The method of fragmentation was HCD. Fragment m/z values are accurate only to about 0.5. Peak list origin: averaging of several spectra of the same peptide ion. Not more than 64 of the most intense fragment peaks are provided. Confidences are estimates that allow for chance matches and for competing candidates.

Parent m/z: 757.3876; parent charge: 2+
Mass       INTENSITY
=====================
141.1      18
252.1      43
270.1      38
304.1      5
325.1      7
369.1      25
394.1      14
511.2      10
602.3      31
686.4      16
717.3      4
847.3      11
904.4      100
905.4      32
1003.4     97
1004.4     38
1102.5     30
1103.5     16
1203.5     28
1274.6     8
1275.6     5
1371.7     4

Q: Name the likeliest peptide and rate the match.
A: AAPATVVGMDPTVER
Certainty: very strong, 99%
Alternative assignments: none

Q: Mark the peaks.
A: 904.4: y8+, 1003.4: y9+, 1004.4: y9+ isotope, 905.4: y8+ isotope, 602.3: y11++, 1102.5: y10+, 1203.5: y11+, 686.4: y13++, 1103.5: y10+ isotope, 394.1: b5-H2O+, 847.3: y7+, 511.2: b6+, 1274.6: y12+, 1275.6: y12+ isotope, 304.1: y2+, 1371.7: y13+

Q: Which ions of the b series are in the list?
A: b6.